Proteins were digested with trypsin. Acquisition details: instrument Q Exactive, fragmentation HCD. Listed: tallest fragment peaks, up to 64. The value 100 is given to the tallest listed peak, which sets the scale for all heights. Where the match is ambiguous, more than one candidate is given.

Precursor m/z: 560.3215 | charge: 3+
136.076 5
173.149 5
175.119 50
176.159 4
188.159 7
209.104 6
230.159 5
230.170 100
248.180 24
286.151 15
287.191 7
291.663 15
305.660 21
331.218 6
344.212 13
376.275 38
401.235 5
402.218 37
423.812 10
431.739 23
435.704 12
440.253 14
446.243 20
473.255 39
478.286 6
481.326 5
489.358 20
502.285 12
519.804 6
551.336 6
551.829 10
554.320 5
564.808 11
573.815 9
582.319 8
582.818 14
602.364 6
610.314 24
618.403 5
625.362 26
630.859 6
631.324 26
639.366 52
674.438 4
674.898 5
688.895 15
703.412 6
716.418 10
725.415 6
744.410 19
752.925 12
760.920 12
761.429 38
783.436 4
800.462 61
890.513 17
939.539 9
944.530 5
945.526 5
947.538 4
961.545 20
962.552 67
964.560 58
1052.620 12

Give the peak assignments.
[(175.119, "y1 +R"), (602.364, "y5"), (703.412, "y6 +T"), (800.462, "y7 +P"), (287.191, "b1 +[TMT6plex]-G"), (402.218, "b2 +D"), (473.255, "b3 +A"), (610.314, "b4 +H"), (305.660, "b4(2+)"), (440.253, "b6(2+) +LR"), (582.818, "b9(2+) +PTS"), (639.366, "b10(2+) +L"), (688.895, "b11(2+) +V"), (752.925, "b12(2+) +Q"), (286.151, "y2-NH3"), (783.436, "y7-NH3"), (939.539, "y8-NH3"), (1052.620, "y9-NH3"), (431.739, "b6-NH3(2+)"), (573.815, "b9-H2O(2+)"), (744.410, "b12-NH3(2+)"), (582.319, "a4"), (554.320, "precursor-H2O(3+)"), (209.104, "internal AH"), (478.286, "internal AHLR"), (230.170, "tag ion")]

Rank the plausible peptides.
[TMT6plex]-GDAHLRPTSLVQR
Certainty: 99%

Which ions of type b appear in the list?
b1, b2, b3, b4, b6, b9, b10, b11 and b12.

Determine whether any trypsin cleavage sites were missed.
None present.

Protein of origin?
182 kDa tankyrase-1-binding protein (TNKS1BP1, Q9C0C2), residues 414 to 426.